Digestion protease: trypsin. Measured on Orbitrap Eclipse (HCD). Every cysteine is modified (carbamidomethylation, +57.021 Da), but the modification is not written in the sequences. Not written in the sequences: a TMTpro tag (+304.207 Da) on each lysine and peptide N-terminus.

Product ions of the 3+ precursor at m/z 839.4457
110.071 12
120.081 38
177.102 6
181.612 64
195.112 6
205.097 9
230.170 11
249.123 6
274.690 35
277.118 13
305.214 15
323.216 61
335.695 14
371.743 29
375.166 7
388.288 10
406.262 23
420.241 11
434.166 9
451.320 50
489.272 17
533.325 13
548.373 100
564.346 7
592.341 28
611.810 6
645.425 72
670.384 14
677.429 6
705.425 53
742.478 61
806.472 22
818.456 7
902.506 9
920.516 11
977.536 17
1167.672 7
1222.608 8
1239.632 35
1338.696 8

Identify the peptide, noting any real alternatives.
TWLTNGFDVFECPPPK [very high]

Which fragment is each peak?
y1 (451.320); y2 (548.373); y2^2 (274.690); y3 (645.425); y3^2 (323.216); y4 (742.478); y4^2 (371.743); y5 (902.506); b1 (406.262); b2 (592.341); b3 (705.425); b4 (806.472); b5 (920.516); b6 (977.536); b8 (1239.632); b9 (1338.696); b8-NH3 (1222.608); a2 (564.346); a3 (677.429); int(GF-CO) (177.102); int(PP) (195.112); int(GF) (205.097); int(FE-CO) (249.123); int(FE) (277.118); int(NGFD) (434.166); imm(F) (120.081); intact tag (305.214)

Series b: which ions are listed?
b1, b2, b3, b4, b5, b6, b8 and b9.